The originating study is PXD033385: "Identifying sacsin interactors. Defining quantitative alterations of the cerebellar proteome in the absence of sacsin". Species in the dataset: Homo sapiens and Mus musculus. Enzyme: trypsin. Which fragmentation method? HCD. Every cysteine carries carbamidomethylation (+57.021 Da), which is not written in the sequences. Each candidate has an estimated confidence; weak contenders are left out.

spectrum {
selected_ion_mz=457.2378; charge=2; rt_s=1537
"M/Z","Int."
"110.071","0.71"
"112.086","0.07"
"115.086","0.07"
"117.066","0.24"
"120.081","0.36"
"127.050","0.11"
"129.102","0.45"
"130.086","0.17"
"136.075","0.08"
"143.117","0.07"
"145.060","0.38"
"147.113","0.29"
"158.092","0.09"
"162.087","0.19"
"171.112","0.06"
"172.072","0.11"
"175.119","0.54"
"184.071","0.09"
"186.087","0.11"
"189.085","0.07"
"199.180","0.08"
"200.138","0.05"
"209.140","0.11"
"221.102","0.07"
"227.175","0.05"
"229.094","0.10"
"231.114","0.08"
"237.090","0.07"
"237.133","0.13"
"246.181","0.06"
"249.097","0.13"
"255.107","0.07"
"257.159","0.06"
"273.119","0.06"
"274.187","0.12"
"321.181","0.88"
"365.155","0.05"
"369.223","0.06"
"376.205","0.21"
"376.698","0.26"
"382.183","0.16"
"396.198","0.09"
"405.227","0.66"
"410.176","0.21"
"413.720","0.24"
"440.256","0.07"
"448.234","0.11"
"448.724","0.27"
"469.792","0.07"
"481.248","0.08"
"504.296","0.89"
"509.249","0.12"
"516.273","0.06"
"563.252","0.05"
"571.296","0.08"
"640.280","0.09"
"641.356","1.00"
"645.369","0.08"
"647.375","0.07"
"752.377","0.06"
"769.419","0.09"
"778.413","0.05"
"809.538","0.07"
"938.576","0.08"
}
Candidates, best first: {"SGQHVMVR": "confident, 99%"}
Modified residues: none | Elemental formula: C37H64N14O11S | Explained intensity: 68% | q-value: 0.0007 | Peptide ends: one end was not made by the enzyme
Fragment matches: 641.36 is y5 | 504.30 is y4 | 321.18 is y5^2 | 110.07 is Imm-H | 405.23 is y3 | 175.12 is y1 | 145.06 is b2 | 448.72 is parent-NH3^2 | 376.70 is y6-NH3^2 | 117.07 is a2 | 413.72 is y7^2 | 410.18 is b4 | 382.18 is a4 | 237.13 is int(HV) | 509.25 is b5 | 274.19 is y2 | 448.23 is parent-H2O^2 | 127.05 is b2-H2O | 186.09 is int(GQ) | 209.14 is int(HV-CO) | 769.42 is y6 | 640.28 is b6 | 158.09 is y1-NH3 | 231.11 is int(VM) | 481.25 is a5 | 255.11 is b3-H2O | 112.09 is Imm-R-NH3 | 273.12 is b3 | 257.16 is y2-NH3